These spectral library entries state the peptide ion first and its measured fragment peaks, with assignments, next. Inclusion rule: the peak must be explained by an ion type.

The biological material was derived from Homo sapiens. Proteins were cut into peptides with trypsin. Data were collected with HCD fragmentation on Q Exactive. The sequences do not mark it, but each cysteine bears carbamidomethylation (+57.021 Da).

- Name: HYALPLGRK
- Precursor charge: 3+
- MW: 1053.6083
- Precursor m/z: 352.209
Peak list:
74.0608 / 25 "y1++"; 84.0813 / 132 "imm. K-NH3"; 86.0970 / 1000 "imm. L/I"; 110.0716 / 294 "imm. H"; 112.0872 / 15 "imm. R-NH3";
129.1024 / 154 "y1-H2O"; 130.0862 / 32 "y1-NH3"; 136.0756 / 64 "imm. Y"; 147.1128 / 58 "y1"; 207.1122 / 21 "internal YA-CO";
214.1296 / 17 "internal GR"; 235.1079 / 39 "internal YA"; 273.1348 / 56 "a2"; 285.6896 / 178 "y5++"; 301.1293 / 186 "b2";
343.2080 / 18 "y3-NH3"; 354.1554 / 279 "b3-H2O"; 360.2345 / 299 "y3"; 372.1661 / 308 "b3"; 424.2656 / 21 "internal PLGR";
456.2934 / 26 "y4-NH3"; 457.2528 / 64 "a4"; 473.3191 / 294 "y4"; 485.2505 / 373 "b4"; 553.3452 / 16 "y5-NH3";
570.3716 / 236 "y5"
Certainty: confident